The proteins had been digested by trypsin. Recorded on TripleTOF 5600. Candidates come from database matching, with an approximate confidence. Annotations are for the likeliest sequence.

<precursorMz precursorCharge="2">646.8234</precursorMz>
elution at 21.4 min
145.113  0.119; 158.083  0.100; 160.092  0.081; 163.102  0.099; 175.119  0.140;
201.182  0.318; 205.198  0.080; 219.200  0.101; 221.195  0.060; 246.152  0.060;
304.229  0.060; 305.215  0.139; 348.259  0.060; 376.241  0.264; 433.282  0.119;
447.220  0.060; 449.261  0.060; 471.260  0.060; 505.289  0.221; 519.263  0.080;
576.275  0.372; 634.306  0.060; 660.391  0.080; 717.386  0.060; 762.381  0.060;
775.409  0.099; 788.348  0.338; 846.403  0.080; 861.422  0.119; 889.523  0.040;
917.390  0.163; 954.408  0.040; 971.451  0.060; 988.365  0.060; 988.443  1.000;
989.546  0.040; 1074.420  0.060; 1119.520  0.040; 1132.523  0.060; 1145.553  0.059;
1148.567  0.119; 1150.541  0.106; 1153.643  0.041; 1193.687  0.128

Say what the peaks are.
- y1, 175.119
- y2, 246.152
- a1, 348.259
- b1, 376.241
- y4, 447.220
- b2, 505.289
- y5, 576.275
- b4, 717.386
- y7, 788.348
- b5, 846.403
- y8, 917.390

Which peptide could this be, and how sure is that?
[iTRAQ8plex]-AEPDESNAR, secure, 99%

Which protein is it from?
Ubiquitin-conjugating enzyme E2 N (UBE2N, P61088), residues 25 to 33; it is shared, with other genes numbering 1.

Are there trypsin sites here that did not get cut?
Zero missed sites.

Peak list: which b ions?
b1, b2, b4 and b5.

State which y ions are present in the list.
y1, y2, y4, y5, y7 and y8.